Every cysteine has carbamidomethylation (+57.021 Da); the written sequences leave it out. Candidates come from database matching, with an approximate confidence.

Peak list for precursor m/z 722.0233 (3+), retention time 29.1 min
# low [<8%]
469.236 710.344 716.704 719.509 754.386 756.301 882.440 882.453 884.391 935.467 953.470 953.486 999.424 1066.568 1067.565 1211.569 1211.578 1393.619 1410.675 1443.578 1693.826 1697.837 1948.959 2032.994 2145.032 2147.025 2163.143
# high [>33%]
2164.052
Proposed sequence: NTGRPLDQALVDKCEYQ(deam)R
Match confidence: 95%
Formula: C90H146N28O32S; Precursor mass error: +4.7 ppm; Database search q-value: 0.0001; From protein: Periplasmic beta-glucosidase (bglX, A0A3M7L6Z4); Protein positions: 618-635; Species: Chryseobacterium nematophagum; Observed mass: 2163.048 Da
Explained peaks: 754.386 b7+, 756.301 y5+, 882.440 b8+, 884.391 y6+, 935.467 b9-H2O+, 953.486 b9+, 999.424 y7+, 1066.568 b10+, 1067.565 b10+ 13C, 1211.569 y9+, 1410.675 y11+, 1697.837 b15+, 1948.959 y16+, 2032.994 y17-NH3+, 2164.052 precursor+

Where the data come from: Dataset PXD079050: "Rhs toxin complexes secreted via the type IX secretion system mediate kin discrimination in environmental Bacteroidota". The sample comes from Chryseobacterium nematophagum. Experimental condition: material: culture supernatant (secreted proteins); time: overnight culture; extract: TCA precipitation. Proteins were subjected to digestion with trypsin. MS/MS acquired on timsTOF HT.